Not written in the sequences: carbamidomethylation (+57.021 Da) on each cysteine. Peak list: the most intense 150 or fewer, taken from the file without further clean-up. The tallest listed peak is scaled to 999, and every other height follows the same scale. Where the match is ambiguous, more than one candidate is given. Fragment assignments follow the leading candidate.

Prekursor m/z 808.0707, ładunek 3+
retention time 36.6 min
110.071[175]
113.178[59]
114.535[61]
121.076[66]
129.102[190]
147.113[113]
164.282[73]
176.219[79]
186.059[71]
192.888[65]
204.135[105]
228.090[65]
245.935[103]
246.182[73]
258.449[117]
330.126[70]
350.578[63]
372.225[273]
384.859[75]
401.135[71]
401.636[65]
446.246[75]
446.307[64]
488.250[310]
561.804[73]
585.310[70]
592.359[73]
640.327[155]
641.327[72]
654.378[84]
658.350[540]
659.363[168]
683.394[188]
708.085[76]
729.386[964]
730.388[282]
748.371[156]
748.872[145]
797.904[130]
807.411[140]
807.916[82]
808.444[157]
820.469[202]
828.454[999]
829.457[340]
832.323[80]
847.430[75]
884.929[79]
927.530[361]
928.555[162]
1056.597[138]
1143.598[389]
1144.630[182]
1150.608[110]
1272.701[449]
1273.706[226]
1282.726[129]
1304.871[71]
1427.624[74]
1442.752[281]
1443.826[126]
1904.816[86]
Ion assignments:
mz,ion
488.250,y4
658.350,y6 +GI
729.386,y7 +A
828.454,y8 +V
927.530,y9 +V
1143.598,y11 +SE
1442.752,y14 +GIE
683.394,b6
640.327,b11++
797.904,b14++ +SEV
847.430,b15++ +V
110.071,immonium H
730.388,y7 M+1
829.457,y8 M+1
Candidate peptides:
1. ILRGQDHCGIESEVVAGIPRTD, probability 0.90
Chemical formula: C101H168N32O35S
Monoisotopic mass: 2421.2071 Da
Intensity explained: 49%
Organism: Homo sapiens
Stretches of unproven order: I1-D6, H7-C8, G9-E11, S12-E13, G17-I18, P19-D22

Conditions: Sampled organism(s): Homo sapiens. Peptides were fragmented with HCD.